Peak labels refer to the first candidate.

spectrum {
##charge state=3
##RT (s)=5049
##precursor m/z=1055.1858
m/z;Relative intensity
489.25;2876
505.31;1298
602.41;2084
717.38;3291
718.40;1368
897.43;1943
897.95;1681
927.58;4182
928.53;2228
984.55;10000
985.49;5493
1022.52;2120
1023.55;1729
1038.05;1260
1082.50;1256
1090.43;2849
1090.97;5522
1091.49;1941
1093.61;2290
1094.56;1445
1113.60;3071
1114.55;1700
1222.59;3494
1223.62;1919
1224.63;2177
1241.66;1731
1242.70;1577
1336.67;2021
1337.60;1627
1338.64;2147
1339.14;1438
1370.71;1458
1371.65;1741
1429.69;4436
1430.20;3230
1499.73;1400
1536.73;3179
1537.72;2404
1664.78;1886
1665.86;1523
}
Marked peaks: 489.25 = y4 | 505.31 = b2 | 602.41 = y5 | 717.38 = y6 | 718.40 = y6 M+1 | 897.43 = b13²⁺ | 927.58 = y8 | 928.53 = y8 M+1 | 984.55 = y9 | 985.49 = y9 M+1 | 1022.52 = b6 | 1023.55 = b6 M+1 | 1090.97 = b16²⁺ | 1093.61 = b7 | 1094.56 = b7 M+1 | 1113.60 = y10 | 1114.55 = y10 M+1 | 1222.59 = b8 | 1241.66 = y11 | 1242.70 = y11 M+1 | 1336.67 = b9 | 1337.60 = b9 M+1 | 1370.71 = y12 | 1499.73 = y13 | 1536.73 = b11 | 1537.72 = b11 M+1 | 1664.78 = b12 | 1665.86 = b12 M+1
Potential peptides:
#1 [TMTpro]-SIQM[Oxidation]NQAENSLQEEQEGPLDLTVNR | 0.99
Calculated monoisotopic mass: 3162.5424 Da; Precursor error: -2.1 ppm; Bonds covered: 15 of 24; From protein: Ligand-dependent nuclear receptor corepressor-like protein (LCORL, Q8N3X6); Position in protein: 195-219; Protein's organism: Homo sapiens; Residues whose order the peaks leave open: S1-I2, Q3-Q6, S10-L11, P18-L19, T22-R25

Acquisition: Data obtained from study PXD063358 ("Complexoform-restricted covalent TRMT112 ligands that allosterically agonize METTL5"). Derived from Homo sapiens. Sample details: strain: Ramos; material: cells; extract: streptavidin enrichment of probe-labelled proteins (protein-directed ABPP); method: TMT multiplex, MS3, Orbitrap; multiplexed conditions: DMSO or competitors FWG-1A, FWG-1B, FWG-2A, FWG-2B (50 µM, 3 h) followed by alkyne probes FWG-3A, FWG-3B, FWG-4A, FWG-4B (10 µM, 1 h); fraction: 04. Enzymatic digestion was performed using trypsin. Fragmentation by CID. Expect fragment mass errors of up to 0.5 m/z.